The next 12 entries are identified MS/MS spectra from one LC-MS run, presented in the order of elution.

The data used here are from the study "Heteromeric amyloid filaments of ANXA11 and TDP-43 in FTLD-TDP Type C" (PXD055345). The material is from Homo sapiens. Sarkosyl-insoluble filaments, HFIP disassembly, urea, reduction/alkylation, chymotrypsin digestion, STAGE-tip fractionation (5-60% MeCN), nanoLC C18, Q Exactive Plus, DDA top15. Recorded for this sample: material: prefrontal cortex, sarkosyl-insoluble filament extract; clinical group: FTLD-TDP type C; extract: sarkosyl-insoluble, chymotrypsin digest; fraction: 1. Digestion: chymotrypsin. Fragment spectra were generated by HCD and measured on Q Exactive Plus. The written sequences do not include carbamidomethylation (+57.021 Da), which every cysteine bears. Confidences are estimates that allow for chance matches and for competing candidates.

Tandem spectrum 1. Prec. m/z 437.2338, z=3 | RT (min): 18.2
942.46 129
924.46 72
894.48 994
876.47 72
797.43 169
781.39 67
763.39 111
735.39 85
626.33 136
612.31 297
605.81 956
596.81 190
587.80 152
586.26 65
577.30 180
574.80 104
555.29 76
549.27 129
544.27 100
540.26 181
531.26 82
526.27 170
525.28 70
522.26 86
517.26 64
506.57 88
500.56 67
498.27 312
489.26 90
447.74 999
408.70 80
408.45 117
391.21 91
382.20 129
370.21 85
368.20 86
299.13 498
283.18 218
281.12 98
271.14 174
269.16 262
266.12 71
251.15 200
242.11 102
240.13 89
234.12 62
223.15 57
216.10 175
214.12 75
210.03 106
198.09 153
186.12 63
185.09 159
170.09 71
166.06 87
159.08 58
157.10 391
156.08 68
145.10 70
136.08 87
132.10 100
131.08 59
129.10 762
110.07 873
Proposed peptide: VGGTTPGKGGQTHL
Confidence: very strong
Runners-up: nothing close
Matched intensity: 65% | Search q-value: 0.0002 | Observed mass: 1308.680 Da | Order not shown by the fragments: G7-K8
Fragment matches:
447.74 → y9 2+
894.48 → y9
605.81 → y13 2+
110.07 → imm. H
129.10 → a2
157.10 → b2
498.27 → y4
612.31 → y6
269.16 → y2
283.18 → int. PGK
251.15 → y2-H2O
596.81 → y13-H2O 2+
577.30 → y12 2+
216.10 → int. GGT
797.43 → y8
198.09 → int. GGT-H2O
132.10 → y1
489.26 → y10-H2O 2+
370.21 → y3
555.29 → y5
214.12 → b3
876.47 → y9-H2O
525.28 → int. PGKGGQ
186.12 → a3
131.08 → int. GT-CO
159.08 → int. GT

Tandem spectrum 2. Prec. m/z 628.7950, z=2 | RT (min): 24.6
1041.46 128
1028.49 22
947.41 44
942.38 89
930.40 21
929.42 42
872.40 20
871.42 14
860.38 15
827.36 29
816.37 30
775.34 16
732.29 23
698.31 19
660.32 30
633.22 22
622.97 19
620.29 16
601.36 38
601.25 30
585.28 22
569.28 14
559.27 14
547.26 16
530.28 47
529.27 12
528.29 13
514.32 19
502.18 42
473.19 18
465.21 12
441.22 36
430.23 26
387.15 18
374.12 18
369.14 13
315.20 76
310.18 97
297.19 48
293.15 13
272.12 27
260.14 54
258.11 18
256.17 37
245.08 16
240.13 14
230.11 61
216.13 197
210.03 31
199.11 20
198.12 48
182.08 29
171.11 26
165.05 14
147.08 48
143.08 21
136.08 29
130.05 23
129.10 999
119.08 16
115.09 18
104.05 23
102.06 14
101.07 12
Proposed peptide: SKVDEEQMKY
Confidence: very strong
Runners-up: nothing close
Matched intensity: 38% | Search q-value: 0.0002 | Observed mass: 1255.575 Da | Order not shown by the fragments: none
Fragment matches:
216.13 → b2
1041.46 → y8
310.18 → y2
942.38 → y7
315.20 → b3
198.12 → b2-H2O
297.19 → b3-H2O
947.41 → b8
502.18 → int. DEEQ
441.22 → y3
816.37 → b7
827.36 → y6
136.08 → imm. Y
182.08 → y1
430.23 → b4
104.05 → imm. M
585.28 → y9 2+
199.11 → b2-NH3
698.31 → y5
374.12 → int. DEE
473.19 → int. VDEE
387.15 → int. EEQ
569.28 → y4
102.06 → imm. E
559.27 → b5
369.14 → int. EEQ-H2O
293.15 → y2-NH3
101.07 → imm. Q

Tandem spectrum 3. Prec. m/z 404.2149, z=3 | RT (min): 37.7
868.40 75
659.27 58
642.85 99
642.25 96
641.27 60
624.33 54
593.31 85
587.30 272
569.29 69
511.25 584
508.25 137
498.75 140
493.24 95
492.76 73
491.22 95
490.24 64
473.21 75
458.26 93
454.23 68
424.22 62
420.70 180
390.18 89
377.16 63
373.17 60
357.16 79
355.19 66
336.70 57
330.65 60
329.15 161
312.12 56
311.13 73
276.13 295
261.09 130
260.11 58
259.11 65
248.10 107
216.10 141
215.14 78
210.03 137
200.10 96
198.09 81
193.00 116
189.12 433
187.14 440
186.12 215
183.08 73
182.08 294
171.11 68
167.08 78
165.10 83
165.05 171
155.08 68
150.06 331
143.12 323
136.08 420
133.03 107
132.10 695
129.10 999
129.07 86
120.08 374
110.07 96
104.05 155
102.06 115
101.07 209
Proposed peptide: TLKDEIGKGSY
Confidence: very strong
Runners-up: nothing close
Matched intensity: 28% | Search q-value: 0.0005 | Observed mass: 1209.623 Da | Order not shown by the fragments: T1-L2, K8-S10
Fragment matches:
511.25 → y5
187.14 → a2
136.08 → imm. Y
182.08 → y1
587.30 → b5
498.75 → y9 2+
102.06 → imm. E
493.24 → y5-H2O
458.26 → b4
215.14 → b2
868.40 → y8
569.29 → b5-H2O
454.23 → y4
490.24 → y9-NH3 2+
373.17 → int. KDE
624.33 → y6

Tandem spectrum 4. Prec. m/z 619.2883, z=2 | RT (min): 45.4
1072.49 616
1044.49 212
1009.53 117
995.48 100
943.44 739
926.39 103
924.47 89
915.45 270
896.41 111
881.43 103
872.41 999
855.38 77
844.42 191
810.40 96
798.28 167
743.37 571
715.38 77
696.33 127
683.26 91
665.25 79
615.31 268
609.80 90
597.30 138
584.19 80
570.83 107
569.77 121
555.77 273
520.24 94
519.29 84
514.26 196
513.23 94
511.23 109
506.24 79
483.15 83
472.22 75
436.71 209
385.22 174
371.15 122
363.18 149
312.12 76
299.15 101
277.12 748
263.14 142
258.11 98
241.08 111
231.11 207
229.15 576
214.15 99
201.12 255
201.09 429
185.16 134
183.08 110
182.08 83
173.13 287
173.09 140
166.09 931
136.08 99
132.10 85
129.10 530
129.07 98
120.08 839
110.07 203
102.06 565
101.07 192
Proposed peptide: RLDETQEAEF
Confidence: very strong
Runners-up: nothing close
Matched intensity: 62% | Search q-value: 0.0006 | Observed mass: 1236.562 Da | Order not shown by the fragments: R1-D3
Fragment matches:
872.41 → b7
166.09 → y1
120.08 → imm. F
277.12 → y2-H2O
943.44 → b8
1072.49 → b9
743.37 → b6
102.06 → imm. E
201.09 → int. EA
915.45 → a8
615.31 → b5
1044.49 → a9
436.71 → b7 2+
514.26 → b4
101.07 → imm. Q
844.42 → a7
385.22 → b3
363.18 → b6-H2O 2+
173.09 → int. EA-CO
597.30 → b5-H2O
183.08 → int. EA-H2O
299.15 → b5-H2O 2+
258.11 → int. QE
715.38 → a6
855.38 → b7-NH3
472.22 → b8 2+

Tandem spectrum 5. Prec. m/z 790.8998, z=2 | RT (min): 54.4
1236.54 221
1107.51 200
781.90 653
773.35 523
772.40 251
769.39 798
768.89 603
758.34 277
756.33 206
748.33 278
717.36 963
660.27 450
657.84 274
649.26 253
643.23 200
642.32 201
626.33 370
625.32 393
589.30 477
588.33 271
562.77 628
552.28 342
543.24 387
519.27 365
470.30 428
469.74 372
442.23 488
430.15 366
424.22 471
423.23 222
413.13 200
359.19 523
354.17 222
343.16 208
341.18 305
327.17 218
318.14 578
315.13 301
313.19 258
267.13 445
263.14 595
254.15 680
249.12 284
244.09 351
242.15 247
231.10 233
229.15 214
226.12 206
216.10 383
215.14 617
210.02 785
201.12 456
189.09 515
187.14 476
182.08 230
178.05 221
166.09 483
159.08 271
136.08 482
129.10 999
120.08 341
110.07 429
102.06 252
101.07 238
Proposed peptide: TLLEGETREERTF
Confidence: very strong
Runners-up: nothing close
Matched intensity: 27% | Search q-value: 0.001 | Observed mass: 1579.785 Da | Order not shown by the fragments: T1-L2, L3-E4, G5-E6, T7-E9
Fragment matches:
781.90 → parent-H2O 2+
562.77 → y9 2+
215.14 → b2
442.23 → b8-NH3 2+
166.09 → y1
187.14 → a2
267.13 → y2
625.32 → b6-H2O
469.74 → y7 2+
552.28 → y4
120.08 → imm. F
249.12 → y2-H2O
657.84 → b11 2+
102.06 → imm. E
423.23 → y3
1236.54 → y10-NH3
1107.51 → y9-NH3

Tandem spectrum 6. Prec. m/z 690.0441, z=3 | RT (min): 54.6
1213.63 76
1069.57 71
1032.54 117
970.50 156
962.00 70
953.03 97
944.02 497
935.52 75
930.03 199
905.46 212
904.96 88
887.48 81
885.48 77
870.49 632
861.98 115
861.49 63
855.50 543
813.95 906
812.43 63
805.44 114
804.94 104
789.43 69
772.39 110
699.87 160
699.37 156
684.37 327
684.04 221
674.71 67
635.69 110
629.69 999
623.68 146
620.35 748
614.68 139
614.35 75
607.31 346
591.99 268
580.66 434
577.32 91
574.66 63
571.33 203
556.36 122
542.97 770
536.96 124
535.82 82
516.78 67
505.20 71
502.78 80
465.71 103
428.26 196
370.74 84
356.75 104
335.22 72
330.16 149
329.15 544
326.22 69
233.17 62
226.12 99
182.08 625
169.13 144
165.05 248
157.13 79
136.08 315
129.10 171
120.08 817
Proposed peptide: AIRSKIADGSVKREDIFY
Confidence: very strong
Runners-up: nothing close
Matched intensity: 49% | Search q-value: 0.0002 | Observed mass: 2067.110 Da | Order not shown by the fragments: A1-S4, G9-S10, K12-D15
Fragment matches:
813.95 → b15 2+
120.08 → imm. F
870.49 → b16 2+
182.08 → y1
329.15 → y2
855.50 → b8
944.02 → b17 2+
607.31 → y10 2+
684.37 → parent-NH3 3+
136.08 → imm. Y
684.04 → parent-H2O 3+
428.26 → b4
970.50 → y7
556.36 → b5
861.98 → b16-NH3 2+
805.44 → b15-NH3 2+
804.94 → b15-H2O 2+
370.74 → b7 2+
157.13 → a2
335.22 → b6 2+
1069.57 → y8
326.22 → b6-H2O 2+
861.49 → b16-H2O 2+

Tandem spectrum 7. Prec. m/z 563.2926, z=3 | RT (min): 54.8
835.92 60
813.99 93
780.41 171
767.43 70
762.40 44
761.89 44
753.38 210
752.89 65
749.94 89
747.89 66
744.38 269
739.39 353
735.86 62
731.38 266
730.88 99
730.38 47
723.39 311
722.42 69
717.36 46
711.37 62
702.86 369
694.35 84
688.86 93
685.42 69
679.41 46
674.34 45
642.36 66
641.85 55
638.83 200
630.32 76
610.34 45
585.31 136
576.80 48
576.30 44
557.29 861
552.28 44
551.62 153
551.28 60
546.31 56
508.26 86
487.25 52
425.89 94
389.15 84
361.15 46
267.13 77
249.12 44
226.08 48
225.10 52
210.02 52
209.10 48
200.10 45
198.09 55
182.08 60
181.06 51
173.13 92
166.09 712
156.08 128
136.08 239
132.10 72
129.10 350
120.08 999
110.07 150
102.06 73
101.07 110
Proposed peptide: QNYLPRHRLDAGTF
Confidence: strong
Runners-up: nothing close
Matched intensity: 58% | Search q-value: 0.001 | Observed mass: 1686.856 Da | Order not shown by the fragments: P5-G12
Fragment matches:
120.08 → imm. F
557.29 → parent-H2O 3+
166.09 → y1
702.86 → b12-NH3 2+
723.39 → y12 2+
136.08 → imm. Y
753.38 → b13-NH3 2+
638.83 → b10-NH3 2+
780.41 → y13 2+
110.07 → imm. H
585.31 → y10 2+
101.07 → a1
389.15 → b3-NH3
267.13 → y2
752.89 → b13-H2O 2+
711.37 → b12 2+
641.85 → y11 2+
225.10 → b2-H2O
226.08 → b2-NH3
576.80 → y10-H2O 2+ 13C
762.40 → b13 2+ 13C
576.30 → y10-H2O 2+
761.89 → b13 2+
249.12 → y2-H2O

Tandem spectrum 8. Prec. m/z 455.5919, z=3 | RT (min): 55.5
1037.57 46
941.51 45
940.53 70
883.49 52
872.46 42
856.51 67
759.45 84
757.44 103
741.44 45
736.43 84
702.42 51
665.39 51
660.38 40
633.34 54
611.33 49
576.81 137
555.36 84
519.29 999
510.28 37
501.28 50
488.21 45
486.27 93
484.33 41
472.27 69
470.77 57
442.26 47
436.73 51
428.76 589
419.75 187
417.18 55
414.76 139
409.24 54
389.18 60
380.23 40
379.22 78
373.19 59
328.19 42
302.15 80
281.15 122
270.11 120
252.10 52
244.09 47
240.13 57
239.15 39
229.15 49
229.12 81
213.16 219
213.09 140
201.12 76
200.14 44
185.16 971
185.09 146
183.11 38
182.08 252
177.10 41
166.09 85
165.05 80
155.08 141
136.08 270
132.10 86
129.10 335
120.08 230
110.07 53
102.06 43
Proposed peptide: VIDPGFAKQKVY
Confidence: very strong
Runners-up: nothing close
Matched intensity: 62% | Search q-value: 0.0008 | Observed mass: 1363.754 Da | Order not shown by the fragments: K8-Q9
Fragment matches:
519.29 → y9 2+
185.16 → a2
136.08 → imm. Y
182.08 → y1
120.08 → imm. F
213.16 → b2
185.09 → int. DP-CO
155.08 → int. PG
213.09 → int. DP
576.81 → y10 2+
281.15 → y2
270.11 → int. DPG
736.43 → y6
229.12 → int. ID
302.15 → int. PGF
201.12 → int. ID-CO
940.53 → y8
373.19 → int. PGFA
470.77 → y8 2+
417.18 → int. DPGF
409.24 → y3
633.34 → y11 2+
883.49 → y7
665.39 → y5
501.28 → int. PGFAK
611.33 → b6-H2O
442.26 → y7 2+
1037.57 → y9
200.14 → int. AK
328.19 → b3
484.33 → int. KQKV

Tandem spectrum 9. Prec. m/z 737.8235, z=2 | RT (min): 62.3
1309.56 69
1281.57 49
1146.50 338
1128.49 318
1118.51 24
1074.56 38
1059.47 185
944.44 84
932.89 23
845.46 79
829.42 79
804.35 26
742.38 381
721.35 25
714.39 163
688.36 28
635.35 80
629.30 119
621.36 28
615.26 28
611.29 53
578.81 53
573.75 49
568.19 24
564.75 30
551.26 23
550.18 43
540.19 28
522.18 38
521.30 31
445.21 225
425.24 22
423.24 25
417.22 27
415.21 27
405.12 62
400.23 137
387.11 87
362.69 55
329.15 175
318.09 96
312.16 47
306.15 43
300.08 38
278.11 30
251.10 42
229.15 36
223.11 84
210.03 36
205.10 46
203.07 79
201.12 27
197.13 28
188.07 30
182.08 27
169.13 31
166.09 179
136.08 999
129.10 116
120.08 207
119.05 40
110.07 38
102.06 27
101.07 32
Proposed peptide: RSSNPSISDDSYF
Confidence: very strong
Runners-up: nothing close
Matched intensity: 76% | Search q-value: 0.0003 | Observed mass: 1473.632 Da | Order not shown by the fragments: R1-N4, P5-S6
Fragment matches:
136.08 → imm. Y
742.38 → b7
1146.50 → b11
1128.49 → b11-H2O
445.21 → b4
120.08 → imm. F
1059.47 → b10
166.09 → y1
329.15 → y2
714.39 → a7
629.30 → b6
318.09 → int. SDD
944.44 → b9
223.11 → int. SY-CO
829.42 → b8
203.07 → int. SD
1309.56 → b12
405.12 → int. SDDS
362.69 → b7-H2O 2+
611.29 → b6-H2O
573.75 → b11 2+
1281.57 → a12
306.15 → b6-H2O 2+
251.10 → int. SY
300.08 → int. SDD-H2O
564.75 → b11-H2O 2+
615.26 → int. PSISDD
417.22 → a4
415.21 → b8 2+
201.12 → int. SI
1118.51 → a11

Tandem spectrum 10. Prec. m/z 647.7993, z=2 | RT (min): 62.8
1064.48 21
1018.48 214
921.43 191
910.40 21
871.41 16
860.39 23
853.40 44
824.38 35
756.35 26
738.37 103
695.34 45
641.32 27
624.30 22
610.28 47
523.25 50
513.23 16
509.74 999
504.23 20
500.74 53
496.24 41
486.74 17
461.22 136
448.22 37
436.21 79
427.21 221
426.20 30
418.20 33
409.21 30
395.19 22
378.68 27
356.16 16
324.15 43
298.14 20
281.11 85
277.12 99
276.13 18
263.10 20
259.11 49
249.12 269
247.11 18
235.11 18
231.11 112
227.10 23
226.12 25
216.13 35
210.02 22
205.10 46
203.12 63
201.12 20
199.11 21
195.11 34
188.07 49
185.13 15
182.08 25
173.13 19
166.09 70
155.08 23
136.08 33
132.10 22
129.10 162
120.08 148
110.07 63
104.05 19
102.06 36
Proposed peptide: EFPPEAQSKDF
Confidence: very strong
Runners-up: nothing close
Matched intensity: 67% | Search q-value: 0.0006 | Observed mass: 1293.584 Da | Order not shown by the fragments: E1-F2
Fragment matches:
509.74 → y9 2+
249.12 → a2
1018.48 → y9
921.43 → y8
120.08 → imm. F
461.22 → y8 2+
277.12 → b2
281.11 → y2
166.09 → y1
500.74 → y9-H2O 2+
523.25 → int. PPEAQ
259.11 → b2-H2O
610.28 → int. PPEAQS
695.34 → y6
324.15 → int. PPE
496.24 → y4
102.06 → a1
216.13 → int. SK
824.38 → y7
195.11 → int. PP
426.20 → int. PEAQ
409.21 → y3
641.32 → int. PEAQSK
227.10 → int. PE
395.19 → int. PPEA
624.30 → y5
199.11 → int. PE-CO
298.14 → int. PEA
263.10 → y2-H2O
356.16 → b3-H2O
513.23 → int. PEAQS

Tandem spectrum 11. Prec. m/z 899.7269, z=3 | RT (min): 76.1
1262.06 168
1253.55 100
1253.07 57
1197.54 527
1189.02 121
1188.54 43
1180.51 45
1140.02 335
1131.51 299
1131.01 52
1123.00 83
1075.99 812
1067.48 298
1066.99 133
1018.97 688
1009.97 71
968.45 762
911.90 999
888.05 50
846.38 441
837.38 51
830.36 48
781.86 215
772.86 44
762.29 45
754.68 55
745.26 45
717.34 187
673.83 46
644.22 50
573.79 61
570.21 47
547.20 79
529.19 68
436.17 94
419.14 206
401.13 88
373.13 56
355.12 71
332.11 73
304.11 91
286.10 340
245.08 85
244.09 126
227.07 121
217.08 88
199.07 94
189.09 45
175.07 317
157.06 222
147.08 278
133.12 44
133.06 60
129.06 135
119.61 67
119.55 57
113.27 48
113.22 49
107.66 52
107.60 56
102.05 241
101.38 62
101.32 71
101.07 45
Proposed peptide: SSEDQNTLMEESAEQAQRRDEML
Confidence: very strong
Runners-up: nothing close
Matched intensity: 88% | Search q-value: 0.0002 | Observed mass: 2696.159 Da | Order not shown by the fragments: A13-E14, Q15-L23
Fragment matches:
911.90 → y15 2+
1075.99 → y18 2+
968.45 → y16 2+
1018.97 → y17 2+
1197.54 → y20 2+
846.38 → y14 2+
286.10 → b3-H2O
1140.02 → y19 2+
175.07 → b2
1131.51 → y19-NH3 2+
1067.48 → y18-NH3 2+
147.08 → a2
102.05 → imm. E
157.06 → b2-H2O
781.86 → y13 2+
419.14 → b4
717.34 → y12 2+
1262.06 → y21 2+
1066.99 → y18-H2O 2+
244.09 → int. DQ
227.07 → int. ED-H2O
1189.02 → y20-NH3 2+
199.07 → int. SE-H2O
304.11 → b3
401.13 → b4-H2O
217.08 → int. SE
245.08 → int. ED
547.20 → b5
332.11 → int. SED
1009.97 → y17-H2O 2+
355.12 → int. EDQ-H2O
529.19 → b5-H2O
573.79 → y9 2+
373.13 → int. EDQ
1131.01 → y19-H2O 2+
837.38 → y14-H2O 2+
644.22 → b6-NH3
673.83 → y11 2+
189.09 → int. SE-CO
101.07 → imm. Q
745.26 → b7-NH3
762.29 → b7
772.86 → y13-H2O 2+
1188.54 → y20-H2O 2+

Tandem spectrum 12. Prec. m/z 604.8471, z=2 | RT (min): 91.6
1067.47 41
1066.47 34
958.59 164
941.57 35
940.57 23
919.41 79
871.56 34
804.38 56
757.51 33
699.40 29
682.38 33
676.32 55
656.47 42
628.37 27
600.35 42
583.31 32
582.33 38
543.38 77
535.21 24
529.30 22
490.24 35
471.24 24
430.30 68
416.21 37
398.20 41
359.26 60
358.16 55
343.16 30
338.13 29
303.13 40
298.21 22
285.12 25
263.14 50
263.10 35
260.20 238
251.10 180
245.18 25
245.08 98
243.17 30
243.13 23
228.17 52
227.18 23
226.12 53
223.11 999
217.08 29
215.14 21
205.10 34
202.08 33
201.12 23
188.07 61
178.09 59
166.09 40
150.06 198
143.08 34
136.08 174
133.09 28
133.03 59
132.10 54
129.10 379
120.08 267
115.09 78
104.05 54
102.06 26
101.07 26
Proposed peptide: SYSNTILAVKL
Confidence: very strong
Runners-up: nothing close
Matched intensity: 51% | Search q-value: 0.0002 | Observed mass: 1207.680 Da | Order not shown by the fragments: S1-Y2
Fragment matches:
223.11 → a2
260.20 → y2
251.10 → b2
136.08 → imm. Y
958.59 → y9
543.38 → y5
430.30 → y4
359.26 → y3
132.10 → y1
228.17 → int. VK
656.47 → y6
303.13 → int. SNT
416.21 → int. SNTI
941.57 → y9-NH3
871.56 → y8
202.08 → int. SN
757.51 → y7
243.17 → y2-NH3
338.13 → b3
285.12 → int. SNT-H2O
535.21 → b5-H2O
227.18 → int. IL
298.21 → int. ILA
215.14 → int. TI
Likely co-fragmented peptide: AAFDQWREW (2+), giving b2 143.08, y1 205.10, y3 490.24, y4 676.32, y5 804.38, y6 919.41, y7 1066.47